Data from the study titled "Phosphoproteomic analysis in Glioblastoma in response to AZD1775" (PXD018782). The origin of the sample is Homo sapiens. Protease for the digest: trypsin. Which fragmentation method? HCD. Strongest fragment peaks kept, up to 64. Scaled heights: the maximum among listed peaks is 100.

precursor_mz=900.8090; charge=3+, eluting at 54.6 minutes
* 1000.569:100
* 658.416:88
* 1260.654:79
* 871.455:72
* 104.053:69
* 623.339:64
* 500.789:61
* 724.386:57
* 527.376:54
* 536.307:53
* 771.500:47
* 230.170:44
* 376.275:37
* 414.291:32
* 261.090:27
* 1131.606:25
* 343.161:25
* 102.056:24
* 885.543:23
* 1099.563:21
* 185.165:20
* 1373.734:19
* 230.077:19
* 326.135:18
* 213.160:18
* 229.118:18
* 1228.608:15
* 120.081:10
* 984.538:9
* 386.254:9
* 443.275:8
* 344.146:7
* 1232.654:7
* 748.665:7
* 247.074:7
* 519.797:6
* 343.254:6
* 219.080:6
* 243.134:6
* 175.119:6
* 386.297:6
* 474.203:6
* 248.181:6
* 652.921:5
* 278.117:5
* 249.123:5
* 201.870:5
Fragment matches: y1 (376.275), y2 (536.307), y3 (623.339), y4 (724.386), y5 (871.455), y6 (984.538), y7 (1099.563), y8 (1228.608), b1 (343.254), b2 (414.291), b3 (527.376), b4 (658.416), b5 (771.500), b6 (885.543), b7 (1000.569), b8 (1131.606), b9 (1260.654), b10 (1373.734), a2 (386.297), a9 (1232.654), int. LV-CO (185.165), int. LV (213.160), int. DM-CO (219.080), int. VE (229.118), int. ND (230.077), int. EL (243.134), int. DM (247.074), int. FT (249.123), int. ME (261.090), int. VED-H2O (326.135), int. LND (343.161), int. VED (344.146), int. MLND (474.203), imm. E (102.056), imm. M (104.053), imm. F (120.081), tag ion (230.170)
Top candidate: [TMT6plex]-LALMLNDMELVEDIFTSC[Carbamidomethyl]K[TMT6plex]
How sure: high
Modified residues: a TMT 6/10/11-plex tag on the N-terminus, carbamidomethylation on C18 and a TMT 6/10/11-plex tag on K19
Precursor error: +2.3 ppm
Explained intensity: 91%
Bonds covered: 18 of 18
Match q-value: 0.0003
Source protein: 26S proteasome non-ATPase regulatory subunit 2 (PSMD2, Q13200)
Protein positions: 268-286
Protein's organism: Homo sapiens